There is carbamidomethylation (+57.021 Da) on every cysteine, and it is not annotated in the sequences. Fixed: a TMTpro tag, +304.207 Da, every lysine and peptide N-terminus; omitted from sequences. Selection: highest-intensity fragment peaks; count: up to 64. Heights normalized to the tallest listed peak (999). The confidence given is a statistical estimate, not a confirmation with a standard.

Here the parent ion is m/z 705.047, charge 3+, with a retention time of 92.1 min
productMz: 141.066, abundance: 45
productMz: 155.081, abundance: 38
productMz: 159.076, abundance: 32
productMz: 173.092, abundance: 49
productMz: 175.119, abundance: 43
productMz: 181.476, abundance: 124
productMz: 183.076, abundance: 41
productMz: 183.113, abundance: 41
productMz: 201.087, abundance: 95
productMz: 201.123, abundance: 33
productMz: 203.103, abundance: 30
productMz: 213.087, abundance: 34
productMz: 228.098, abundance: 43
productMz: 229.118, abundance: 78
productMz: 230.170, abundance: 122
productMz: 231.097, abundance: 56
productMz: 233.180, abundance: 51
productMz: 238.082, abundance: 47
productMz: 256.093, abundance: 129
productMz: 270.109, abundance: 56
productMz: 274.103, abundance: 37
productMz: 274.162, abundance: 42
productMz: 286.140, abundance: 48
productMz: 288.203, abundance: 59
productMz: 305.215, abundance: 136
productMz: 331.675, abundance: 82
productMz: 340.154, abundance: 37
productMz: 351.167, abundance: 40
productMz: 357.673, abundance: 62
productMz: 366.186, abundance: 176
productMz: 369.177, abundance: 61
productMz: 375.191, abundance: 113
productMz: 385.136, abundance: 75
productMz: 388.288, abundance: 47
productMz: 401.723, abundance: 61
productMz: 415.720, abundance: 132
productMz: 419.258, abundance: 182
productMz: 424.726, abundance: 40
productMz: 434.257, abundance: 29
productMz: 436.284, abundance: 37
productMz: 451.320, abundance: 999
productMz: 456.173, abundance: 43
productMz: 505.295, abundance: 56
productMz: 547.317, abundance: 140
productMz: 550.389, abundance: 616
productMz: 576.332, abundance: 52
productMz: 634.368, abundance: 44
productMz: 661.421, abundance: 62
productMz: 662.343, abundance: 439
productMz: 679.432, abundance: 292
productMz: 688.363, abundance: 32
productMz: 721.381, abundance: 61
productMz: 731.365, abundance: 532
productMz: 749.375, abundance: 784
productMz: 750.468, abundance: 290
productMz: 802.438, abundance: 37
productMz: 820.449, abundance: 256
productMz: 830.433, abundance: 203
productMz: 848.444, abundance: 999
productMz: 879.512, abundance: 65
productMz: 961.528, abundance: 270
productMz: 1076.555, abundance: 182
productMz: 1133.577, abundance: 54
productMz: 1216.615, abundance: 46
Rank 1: NQDSVIN(deam)GTEAEVK
Match probability: 99%
Formula: C77[13C]14H151N19[15N]4O33
Calculated mass: 2112.1196 Da
Explained intensity: 79%
Bond coverage: 13 of 13
Protein's organism: Mus musculus
Annotated peaks: y1 (451.32) | y2 (550.39) | y3 (679.43) | y4 (750.47) | y5 (879.51) | b1 (419.26) | b2 (547.32) | b3 (662.34) | b4 (749.38) | b5 (848.44) | b6 (961.53) | b7 (1076.56) | b8 (1133.58) | y3-H2O (661.42) | b4-H2O (731.37) | b5-H2O (830.43) | b9-H2O (1216.62) | a4 (721.38) | a5 (820.45) | int. GT-H2O (141.07) | int. GT (159.08) | int. EA-CO (173.09) | int. EA-H2O (183.08) | int. EA (201.09) | int. IN(deam)-CO (201.12) | int. TE-CO (203.10) | int. TE-H2O (213.09) | int. IN(deam) (229.12) | int. TE (231.10) | int. N(deam)GT-H2O (256.09) | int. N(deam)GT (274.10) | int. IN(deam)G (286.14) | intact tag (305.22)

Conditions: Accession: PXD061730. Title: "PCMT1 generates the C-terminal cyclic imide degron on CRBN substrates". Species listed for the study: Homo sapiens and Mus musculus. Proteolysis was carried out with trypsin. Instrument = Orbitrap Eclipse; fragmentation = HCD.